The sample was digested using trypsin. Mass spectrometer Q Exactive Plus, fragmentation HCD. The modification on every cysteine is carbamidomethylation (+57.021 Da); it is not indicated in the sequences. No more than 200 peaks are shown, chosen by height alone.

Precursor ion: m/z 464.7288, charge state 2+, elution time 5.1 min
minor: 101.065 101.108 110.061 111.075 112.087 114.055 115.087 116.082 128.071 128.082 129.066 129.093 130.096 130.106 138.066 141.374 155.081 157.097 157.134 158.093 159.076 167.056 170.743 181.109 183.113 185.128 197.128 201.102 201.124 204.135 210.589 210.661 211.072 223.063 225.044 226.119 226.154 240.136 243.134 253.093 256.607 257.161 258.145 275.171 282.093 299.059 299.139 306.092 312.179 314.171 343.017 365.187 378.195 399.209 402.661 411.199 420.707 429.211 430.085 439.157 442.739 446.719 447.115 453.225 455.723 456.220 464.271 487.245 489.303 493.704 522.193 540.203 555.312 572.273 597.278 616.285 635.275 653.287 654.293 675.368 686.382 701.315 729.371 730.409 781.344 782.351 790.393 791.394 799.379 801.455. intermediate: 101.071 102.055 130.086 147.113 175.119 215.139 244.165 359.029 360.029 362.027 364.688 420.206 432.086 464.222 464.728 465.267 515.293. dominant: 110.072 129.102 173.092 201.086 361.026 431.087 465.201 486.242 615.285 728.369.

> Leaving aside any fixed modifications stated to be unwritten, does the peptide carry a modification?
Negative.

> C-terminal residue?
Arginine, R.

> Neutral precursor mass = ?
927.443 Da, calculated as (m/z − 1.00728) × 2.

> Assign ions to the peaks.
y1 +R = 175.119 | y2 +H = 312.179 | y3 +S = 399.209 | y4 +S = 486.242 | y5 +E = 615.285 | y6 +L = 728.369 | y6++ = 364.688 | y7++ +E = 429.211 | b2 +AE = 201.086 | b3 +L = 314.171 | y1-NH3 = 158.093 | y5-H2O = 597.278 | y5-H2O++ = 299.139 | y7-H2O++ = 420.206 | a2 = 173.092 | precursor-H2O++ = 455.723 | precursor++ = 464.728 | E immonium = 102.055 | H immonium = 110.072 | R-NH3 immonium = 112.087 | H immonium isotope = 111.075 | y6++ isotope = 365.187 | y7-H2O++ isotope = 420.707 | y4 isotope = 487.245 | y5 isotope = 616.285 | y6 isotope = 729.371

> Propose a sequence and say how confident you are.
  AELESSHR	very high

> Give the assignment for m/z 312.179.
The peak at m/z 312.179 is assigned to y2, which represents the last 2 residues (HR), charge 1+.

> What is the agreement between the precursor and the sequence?
Referenced to the computed m/z of 464.7278, the error is +2.2 ppm.

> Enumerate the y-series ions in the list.
y1, y2, y3, y4, y5, y6 and y7.

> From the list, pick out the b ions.
b2 and b3.